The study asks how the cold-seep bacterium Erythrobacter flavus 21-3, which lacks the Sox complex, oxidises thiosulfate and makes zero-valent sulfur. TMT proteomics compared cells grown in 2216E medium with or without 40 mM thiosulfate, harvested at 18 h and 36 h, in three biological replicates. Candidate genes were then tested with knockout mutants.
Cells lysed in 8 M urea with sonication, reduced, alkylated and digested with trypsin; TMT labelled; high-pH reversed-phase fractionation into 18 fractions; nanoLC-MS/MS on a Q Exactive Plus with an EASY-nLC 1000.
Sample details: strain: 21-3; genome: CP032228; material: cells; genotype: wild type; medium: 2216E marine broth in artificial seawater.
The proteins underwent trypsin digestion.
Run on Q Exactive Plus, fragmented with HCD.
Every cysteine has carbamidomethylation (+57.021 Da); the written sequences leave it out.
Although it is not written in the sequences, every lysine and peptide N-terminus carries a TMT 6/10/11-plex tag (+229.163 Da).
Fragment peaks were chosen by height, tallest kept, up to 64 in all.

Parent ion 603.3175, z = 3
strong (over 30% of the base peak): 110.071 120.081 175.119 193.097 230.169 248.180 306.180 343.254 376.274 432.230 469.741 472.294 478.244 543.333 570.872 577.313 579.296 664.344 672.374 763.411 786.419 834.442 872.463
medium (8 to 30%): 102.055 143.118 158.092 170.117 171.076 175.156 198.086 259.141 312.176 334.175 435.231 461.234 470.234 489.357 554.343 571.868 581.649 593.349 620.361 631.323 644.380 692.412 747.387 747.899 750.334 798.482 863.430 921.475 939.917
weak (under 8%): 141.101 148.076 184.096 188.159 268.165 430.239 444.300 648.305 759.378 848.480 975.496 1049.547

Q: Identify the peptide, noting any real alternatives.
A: EIAENTSAVSVAMTR - 98%

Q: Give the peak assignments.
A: 102.055 E immonium, 158.092 y1-NH3, 175.119 y1, 230.169 tag ion, 259.141 y2-NH3, 444.300 a2, 472.294 b2, 478.244 y4, 543.333 b3, 577.313 y5, 644.380 a4, 664.344 y6, 672.374 b4, 763.411 y7, 786.419 b5, 834.442 y8, 921.475 y9

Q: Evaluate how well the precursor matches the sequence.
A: Theoretical m/z 603.3189; mass error -2.3 ppm.